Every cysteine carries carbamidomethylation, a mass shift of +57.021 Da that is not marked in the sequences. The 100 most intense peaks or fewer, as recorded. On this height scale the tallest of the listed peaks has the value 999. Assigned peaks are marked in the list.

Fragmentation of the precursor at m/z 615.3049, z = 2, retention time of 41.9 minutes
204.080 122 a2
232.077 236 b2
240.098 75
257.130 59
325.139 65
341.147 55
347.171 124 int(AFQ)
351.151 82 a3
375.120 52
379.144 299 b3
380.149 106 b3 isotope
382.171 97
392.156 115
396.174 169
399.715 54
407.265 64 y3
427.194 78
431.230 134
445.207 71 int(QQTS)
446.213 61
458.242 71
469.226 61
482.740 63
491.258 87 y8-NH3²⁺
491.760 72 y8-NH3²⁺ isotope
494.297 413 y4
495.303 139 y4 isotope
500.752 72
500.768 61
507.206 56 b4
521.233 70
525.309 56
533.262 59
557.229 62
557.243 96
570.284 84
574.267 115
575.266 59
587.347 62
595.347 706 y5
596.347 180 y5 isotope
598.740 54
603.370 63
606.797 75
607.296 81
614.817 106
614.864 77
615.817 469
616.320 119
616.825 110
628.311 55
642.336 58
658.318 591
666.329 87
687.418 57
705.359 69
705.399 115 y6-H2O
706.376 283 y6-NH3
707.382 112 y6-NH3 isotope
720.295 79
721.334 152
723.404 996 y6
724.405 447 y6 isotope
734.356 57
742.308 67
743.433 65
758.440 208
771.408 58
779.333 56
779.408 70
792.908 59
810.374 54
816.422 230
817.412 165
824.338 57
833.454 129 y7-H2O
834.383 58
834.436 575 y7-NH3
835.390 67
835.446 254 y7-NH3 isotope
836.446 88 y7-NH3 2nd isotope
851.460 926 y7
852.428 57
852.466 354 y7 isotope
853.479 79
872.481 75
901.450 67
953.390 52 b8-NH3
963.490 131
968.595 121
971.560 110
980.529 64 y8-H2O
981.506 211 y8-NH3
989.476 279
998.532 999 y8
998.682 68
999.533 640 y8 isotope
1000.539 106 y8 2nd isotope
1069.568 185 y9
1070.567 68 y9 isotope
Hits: {"CAFQQTSFIK": 0.99}
Theoretical neutral mass: 1228.5910 Da; Precursor mass error: +3.4 ppm

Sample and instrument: The sample analysed here came from Adineta vaga. Protease for the digest: trypsin. MS instrument: timsTOF Pro.